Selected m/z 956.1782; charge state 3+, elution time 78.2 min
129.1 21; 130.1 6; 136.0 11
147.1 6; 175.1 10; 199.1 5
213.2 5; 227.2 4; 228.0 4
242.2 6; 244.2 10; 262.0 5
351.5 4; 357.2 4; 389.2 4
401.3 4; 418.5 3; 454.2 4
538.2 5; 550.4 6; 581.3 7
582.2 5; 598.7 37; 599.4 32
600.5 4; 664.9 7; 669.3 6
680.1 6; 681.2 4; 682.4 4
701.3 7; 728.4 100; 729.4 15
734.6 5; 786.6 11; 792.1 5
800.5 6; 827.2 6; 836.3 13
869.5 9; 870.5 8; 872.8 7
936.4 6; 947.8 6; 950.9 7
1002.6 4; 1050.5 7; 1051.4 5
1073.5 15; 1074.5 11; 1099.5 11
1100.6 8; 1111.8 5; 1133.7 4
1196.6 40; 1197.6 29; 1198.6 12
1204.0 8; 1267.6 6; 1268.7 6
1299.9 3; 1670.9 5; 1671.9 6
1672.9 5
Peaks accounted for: y_1 +K 147.1 | y_2 +D 262.0 | y_9 1002.6 | y_10 +P 1099.5 | y_10++ 550.4 | y_11 +P 1196.6 | y_11++ 598.7 | b_2 +KI 242.2 | b_8 869.5 | b_12++ 664.9 | b_16 1670.9 | b_16++ 836.3 | y_1-H2O 129.1 | y_2-H2O 244.2 | b_5-NH3 581.3 | a_7 728.4 | y_10 isotope 1100.6 | y_11 isotope 1197.6 | b_16 isotope 1671.9
Candidate sequences: {"KINELTGIKESDTGLAPPALWDLAADK": 0.90}
Modifications: none | Monoisotopic mass: 2865.5124 Da | Error: +0.1 ppm | Bonds covered: 8 of 26 | Measured neutral mass: 2865.513 Da | Order not fixed by the main ion series: K1-I2, N3-I8, K9-D12, T13-A16, A19-A25

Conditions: Sample origin: Xenopus laevis. Conditions of this sample: material: egg extract; extract: biotinylated H3.3 N-terminal tail peptide pull-down, streptavidin beads. Cleavage enzyme: trypsin. MS instrument: Orbitrap Fusion | fragmentation: HCD. Fragment masses are of low resolution, good to about 0.5 m/z.